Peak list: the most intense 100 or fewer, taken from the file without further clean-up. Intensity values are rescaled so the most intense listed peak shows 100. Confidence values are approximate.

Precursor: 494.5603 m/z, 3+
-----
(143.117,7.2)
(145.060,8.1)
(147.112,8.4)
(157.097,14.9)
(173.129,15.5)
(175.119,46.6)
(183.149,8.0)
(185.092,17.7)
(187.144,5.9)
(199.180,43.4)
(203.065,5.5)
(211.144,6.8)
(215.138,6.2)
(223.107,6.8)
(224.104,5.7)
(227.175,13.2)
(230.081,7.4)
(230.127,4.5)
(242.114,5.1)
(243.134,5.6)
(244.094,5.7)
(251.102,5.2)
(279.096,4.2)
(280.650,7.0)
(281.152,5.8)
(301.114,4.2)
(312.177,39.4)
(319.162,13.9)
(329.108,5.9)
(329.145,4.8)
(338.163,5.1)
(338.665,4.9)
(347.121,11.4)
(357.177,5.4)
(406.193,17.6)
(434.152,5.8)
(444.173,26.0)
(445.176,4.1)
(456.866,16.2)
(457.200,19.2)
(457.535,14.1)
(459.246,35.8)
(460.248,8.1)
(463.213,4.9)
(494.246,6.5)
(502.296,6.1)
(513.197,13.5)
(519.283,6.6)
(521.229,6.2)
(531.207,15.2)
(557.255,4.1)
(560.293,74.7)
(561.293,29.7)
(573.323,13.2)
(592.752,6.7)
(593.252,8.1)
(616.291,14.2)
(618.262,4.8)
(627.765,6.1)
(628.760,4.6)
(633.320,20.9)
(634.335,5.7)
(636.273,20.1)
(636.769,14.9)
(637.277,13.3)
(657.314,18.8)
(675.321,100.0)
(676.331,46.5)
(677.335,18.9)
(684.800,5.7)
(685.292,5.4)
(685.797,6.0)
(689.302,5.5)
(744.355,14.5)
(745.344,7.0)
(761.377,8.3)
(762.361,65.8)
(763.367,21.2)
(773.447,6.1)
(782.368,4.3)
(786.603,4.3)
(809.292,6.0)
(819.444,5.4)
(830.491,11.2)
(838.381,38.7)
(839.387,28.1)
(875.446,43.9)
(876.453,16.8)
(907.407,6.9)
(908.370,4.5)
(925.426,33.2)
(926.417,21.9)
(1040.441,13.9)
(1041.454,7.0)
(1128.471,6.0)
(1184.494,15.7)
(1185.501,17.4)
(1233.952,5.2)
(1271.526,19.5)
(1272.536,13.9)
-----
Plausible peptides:
1. LPSGSDSYDTFHR [99%]
Mods: none
Chemical formula: C64H92N18O23
Calculated monoisotopic mass: 1480.6583 Da
Intensity explained: 55%
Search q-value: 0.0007
Protein match: Small ribosomal subunit protein bS18 (rpsR, Q6MPB8)
Protein positions: 66-78
Organism: Bdellovibrio bacteriovorus
Precursor neutral mass: 1480.659 Da
Cleavage: one end was not made by the enzyme
What each peak is: int(SG) (145.060) | int(PS-CO) (157.097) | y1+ (175.119) | a2+ (183.149) | int(PS) (185.092) | int(SD) (203.065) | b2+ (211.144) | int(SY-CO) (223.107) | int(PSG-H2O) (224.104) | y3++ (230.127) | int(PSG) (242.114) | int(SY) (251.102) | int(YD) (279.096) | y4++ (280.650) | y2+ (312.177) | int(PSGS) (329.145) | y5++ (338.163) | int(SGSD) (347.121) | int(PSGSD) (444.173) | int(PSGSD) isotope (445.176) | y12+++ (456.866) | y12+++ isotope (457.200) | y12+++ 2nd isotope (457.535) | y3+ (459.246) | y3+ isotope (460.248) | y7++ (463.213) | int(PSGSDS) (531.207) | b6+ (557.255) | y4+ (560.293) | y4+ isotope (561.293) | y10++ (592.752) | y10++ isotope (593.252) | y11++ (636.273) | y11++ isotope (636.769) | y11++ 2nd isotope (637.277) | y5-H2O+ (657.314) | y5+ (675.321) | y12++ (684.800) | y6+ (838.381) | y6+ isotope (839.387) | y7-H2O+ (907.407) | y8+ (1040.441) | y10+ (1184.494) | y10+ isotope (1185.501) | y11+ (1271.526) | y11+ isotope (1272.536)

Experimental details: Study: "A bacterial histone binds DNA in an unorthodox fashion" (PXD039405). Conditions of this sample: organism: Bdellovibrio bacteriovorus; material: cells; extract: whole cell extract; method: Q Exactive, HCD, 120 min gradient. Proteins were subjected to digestion with trypsin. Tandem mass spectra were obtained by HCD.